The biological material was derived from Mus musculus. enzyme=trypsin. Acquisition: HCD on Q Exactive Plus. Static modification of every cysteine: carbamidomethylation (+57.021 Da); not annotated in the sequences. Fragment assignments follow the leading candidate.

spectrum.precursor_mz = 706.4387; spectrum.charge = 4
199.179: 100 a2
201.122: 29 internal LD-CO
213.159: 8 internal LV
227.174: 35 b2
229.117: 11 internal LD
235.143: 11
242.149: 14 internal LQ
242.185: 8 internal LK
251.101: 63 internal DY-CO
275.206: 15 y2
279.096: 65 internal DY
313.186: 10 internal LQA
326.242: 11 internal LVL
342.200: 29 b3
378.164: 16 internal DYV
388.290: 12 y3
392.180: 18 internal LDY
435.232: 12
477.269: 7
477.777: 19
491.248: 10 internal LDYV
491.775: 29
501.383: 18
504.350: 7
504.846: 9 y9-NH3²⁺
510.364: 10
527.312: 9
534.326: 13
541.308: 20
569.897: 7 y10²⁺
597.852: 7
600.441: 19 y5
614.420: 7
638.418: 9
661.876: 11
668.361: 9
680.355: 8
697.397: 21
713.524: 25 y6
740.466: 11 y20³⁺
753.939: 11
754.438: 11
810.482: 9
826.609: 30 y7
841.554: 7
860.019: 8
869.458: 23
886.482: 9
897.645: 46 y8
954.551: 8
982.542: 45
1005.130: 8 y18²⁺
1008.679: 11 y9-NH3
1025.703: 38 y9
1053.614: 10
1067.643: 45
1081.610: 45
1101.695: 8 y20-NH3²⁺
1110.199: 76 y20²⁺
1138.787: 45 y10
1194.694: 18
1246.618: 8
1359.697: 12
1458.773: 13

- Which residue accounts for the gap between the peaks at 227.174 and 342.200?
  The peaks are 115.026 apart, matching aspartate (D) with residue mass 115.027.

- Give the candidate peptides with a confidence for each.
  LLDYVPIGPRFSNLVLQALLVLLKK (near certain, 99%)

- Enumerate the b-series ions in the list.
  b2 and b3.

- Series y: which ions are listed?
  y2, y3, y5, y6, y7, y8, y9, y10, y18 and y20.

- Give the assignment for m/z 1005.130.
  The peak at m/z 1005.130 comes from y18²⁺, that is, the last 18 residues (GPRFSNLVLQALLVLLKK), charge 2+.

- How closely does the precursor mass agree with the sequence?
  From the calculated m/z, 706.4372, an error of +2.1 ppm follows.